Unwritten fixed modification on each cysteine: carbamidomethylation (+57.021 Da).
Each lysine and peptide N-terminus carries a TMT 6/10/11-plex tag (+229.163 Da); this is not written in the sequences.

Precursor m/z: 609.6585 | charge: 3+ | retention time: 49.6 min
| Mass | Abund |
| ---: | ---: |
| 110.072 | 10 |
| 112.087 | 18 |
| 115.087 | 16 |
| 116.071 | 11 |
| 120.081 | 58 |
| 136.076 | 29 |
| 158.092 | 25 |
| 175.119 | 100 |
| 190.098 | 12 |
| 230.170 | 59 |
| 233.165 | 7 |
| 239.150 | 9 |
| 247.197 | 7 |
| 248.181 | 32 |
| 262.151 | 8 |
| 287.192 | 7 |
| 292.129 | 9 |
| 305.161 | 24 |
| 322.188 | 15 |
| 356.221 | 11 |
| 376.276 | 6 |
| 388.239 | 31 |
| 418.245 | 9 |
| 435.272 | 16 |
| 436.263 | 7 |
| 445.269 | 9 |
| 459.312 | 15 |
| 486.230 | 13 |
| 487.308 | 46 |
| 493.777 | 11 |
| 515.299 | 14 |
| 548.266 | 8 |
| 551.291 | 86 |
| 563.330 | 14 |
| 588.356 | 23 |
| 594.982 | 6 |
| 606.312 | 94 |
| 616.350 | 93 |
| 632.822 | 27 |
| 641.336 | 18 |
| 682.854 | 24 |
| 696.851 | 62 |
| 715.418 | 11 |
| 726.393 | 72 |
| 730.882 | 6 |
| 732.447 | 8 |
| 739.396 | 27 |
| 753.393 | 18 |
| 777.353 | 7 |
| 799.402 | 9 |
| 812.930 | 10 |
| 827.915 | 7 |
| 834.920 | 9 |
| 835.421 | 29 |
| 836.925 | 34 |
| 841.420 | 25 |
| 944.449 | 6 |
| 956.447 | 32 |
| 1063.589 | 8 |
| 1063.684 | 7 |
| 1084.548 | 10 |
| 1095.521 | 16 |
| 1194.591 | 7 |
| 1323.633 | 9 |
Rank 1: GTVEVRDDYQLFR
Est. probability: 0.99
Theoretical neutral mass: 1825.9526 Da; Matched intensity: 75%; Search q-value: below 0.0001; Source protein: Anti-sigma factor antagonist (Synpcc7942_2121, Q31LB8); Order taken from the database: none
Peak labels: y(1) 175.119, y(9)^2 606.312, b(4) 616.350, b(8)^2 551.291, y(5) 726.393, b(10)^2 696.851, tag ion 230.170, Imm-F 120.081, b(3) 487.308, y(7) 956.447, b(2) 388.239, Imm-Y 136.076, b(9)^2 632.822, y(1)-NH3 158.092, y(6) 841.420, y(2)-NH3 305.161, a(4) 588.356, b(11)^2 753.393, Imm-R-NH3 112.087, y(8)-NH3 1095.521, y(3) 435.272, a(3) 459.312, y(2) 322.188, y(4) 563.330, int(VRDD) 486.230, b(5) 715.418, b(7)^2 493.777, b(8)-NH3 1084.548, y(3)-NH3 418.245, int(YQ) 292.129, y(10)-NH3 1323.633, y(8)-NH3^2 548.266, y(9)-NH3 1194.591, b(6)^2 436.263, b(1) 287.192

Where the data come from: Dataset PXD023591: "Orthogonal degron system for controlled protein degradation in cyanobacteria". In terms of species, the sample is from Synechococcus elongatus PCC 7942 = FACHB-805. Sample conditions: strain: PCC 7942; method: TMT labelling, nanoLC-MS/MS Q Exactive HF-X, HCD DDA; mixed conditions: uninduced, 2 h induced, 4 h induced degron system (3 replicates each). Enzyme used for proteolysis: trypsin.